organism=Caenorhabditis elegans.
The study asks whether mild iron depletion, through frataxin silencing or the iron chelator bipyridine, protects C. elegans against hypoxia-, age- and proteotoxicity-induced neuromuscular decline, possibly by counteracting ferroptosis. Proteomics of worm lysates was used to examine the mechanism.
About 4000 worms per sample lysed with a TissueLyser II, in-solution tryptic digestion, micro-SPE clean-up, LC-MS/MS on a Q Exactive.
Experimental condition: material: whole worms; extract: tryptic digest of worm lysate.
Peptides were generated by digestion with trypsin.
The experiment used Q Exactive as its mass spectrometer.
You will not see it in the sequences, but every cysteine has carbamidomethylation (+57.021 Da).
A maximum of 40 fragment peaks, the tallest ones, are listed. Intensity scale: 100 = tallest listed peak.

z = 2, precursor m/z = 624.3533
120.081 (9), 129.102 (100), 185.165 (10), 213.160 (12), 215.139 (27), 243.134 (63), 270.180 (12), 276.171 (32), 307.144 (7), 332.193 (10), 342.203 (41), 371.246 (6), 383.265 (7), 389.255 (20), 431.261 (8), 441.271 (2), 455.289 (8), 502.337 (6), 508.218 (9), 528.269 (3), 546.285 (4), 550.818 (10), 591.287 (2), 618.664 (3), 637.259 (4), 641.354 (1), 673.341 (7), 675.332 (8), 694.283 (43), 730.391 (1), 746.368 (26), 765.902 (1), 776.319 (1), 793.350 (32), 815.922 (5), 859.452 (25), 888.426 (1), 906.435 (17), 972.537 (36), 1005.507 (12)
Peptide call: FKLIAEDVQGK
Reliability: 99%
Modifications: none | Formula: C57H94N14O17 | Theoretical neutral mass: 1246.6921 Da | Mass error: -0.1 ppm | Cleavages seen: 8 of 10 | From protein: Small ribosomal subunit protein eS1 (rps-3A, P48154) | Protein positions: 82-92 | Species: Caenorhabditis elegans | Neutral mass: 1246.692 Da | Order not fixed by the main ion series: Q9-K11
Ion assignments: {"Imm-F": 120.081, "y1-H2O": 129.102, "b2": 276.171, "y3": 332.193, "b3-H2O": 371.246, "b3": 389.255, "y4": 431.261, "b4": 502.337, "y5": 546.285, "y10 2+": 550.818, "y6": 675.332, "y7": 746.368, "y8": 859.452, "y9": 972.537}
Likely co-fragmented peptide: LEVLVGESNCK/2 at m/z 624.32, with b2 243.134, y2 307.144, b3 342.203, b4 455.289, y4 508.218, y5 637.259, y6 694.283, y7 793.350, y8 906.435, y9 1005.507